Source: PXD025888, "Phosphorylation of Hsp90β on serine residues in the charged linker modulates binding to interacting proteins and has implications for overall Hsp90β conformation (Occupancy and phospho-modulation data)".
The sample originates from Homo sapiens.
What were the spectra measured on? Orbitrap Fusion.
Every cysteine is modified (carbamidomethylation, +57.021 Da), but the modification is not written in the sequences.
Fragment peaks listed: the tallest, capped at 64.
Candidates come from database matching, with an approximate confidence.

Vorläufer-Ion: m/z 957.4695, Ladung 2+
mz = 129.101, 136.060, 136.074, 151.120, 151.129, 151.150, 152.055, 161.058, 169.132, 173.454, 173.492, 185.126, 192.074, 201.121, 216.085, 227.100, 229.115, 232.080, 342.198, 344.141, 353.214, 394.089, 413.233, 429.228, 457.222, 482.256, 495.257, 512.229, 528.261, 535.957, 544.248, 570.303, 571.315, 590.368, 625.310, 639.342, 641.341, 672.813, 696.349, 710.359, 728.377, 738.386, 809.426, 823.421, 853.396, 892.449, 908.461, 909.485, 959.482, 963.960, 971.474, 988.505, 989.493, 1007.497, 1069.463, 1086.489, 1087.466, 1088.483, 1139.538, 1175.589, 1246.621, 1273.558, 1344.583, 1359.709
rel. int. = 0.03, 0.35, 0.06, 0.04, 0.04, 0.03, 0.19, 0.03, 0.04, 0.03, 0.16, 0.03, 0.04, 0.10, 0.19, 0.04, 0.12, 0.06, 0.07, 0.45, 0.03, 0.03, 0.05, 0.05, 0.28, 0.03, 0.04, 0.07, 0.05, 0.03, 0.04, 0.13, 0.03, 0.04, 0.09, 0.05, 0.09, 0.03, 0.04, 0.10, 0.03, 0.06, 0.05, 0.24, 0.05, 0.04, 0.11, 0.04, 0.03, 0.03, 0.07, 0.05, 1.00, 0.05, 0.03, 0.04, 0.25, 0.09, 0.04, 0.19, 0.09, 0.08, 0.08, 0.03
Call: DLDLLASVPS(+79.97)PSSSGSR(+10.01)K(+8.01) - almost certain, 98%
Mods: phosphorylation on S10, a heavy SILAC label on R17 and a heavy SILAC label on K18
Cleavages seen: 9 of 17
Protein's organism: Homo sapiens
Order taken from the database: D1-L2, P9-S10, P11-S12, S13-K18
Peak assignments: y6 = 639.342, y8 = 823.421, y10 = 1087.466, y10^2 = 544.248, y12 = 1273.558, y13 = 1344.583, y13^2 = 672.813, b2 = 229.115, b3 = 344.141, b4 = 457.222, b5 = 570.303, b6 = 641.341, b7 = 728.377, y9-H3PO4 = 892.449, y10-H3PO4 = 989.493, y10-H2O = 1069.463, y10-H3PO4^2 = 495.257, y12-H3PO4 = 1175.589, y13-H3PO4 = 1246.621, y14-H3PO4 = 1359.709, b7-H2O = 710.359, b8-H2O = 809.426, a2 = 201.121, a4 = 429.228, precursor-H3PO4^2 = 908.461, LA internal = 185.126, LDL internal = 342.198, DLLA internal = 413.233, b5+i = 571.315, y10+i = 1088.483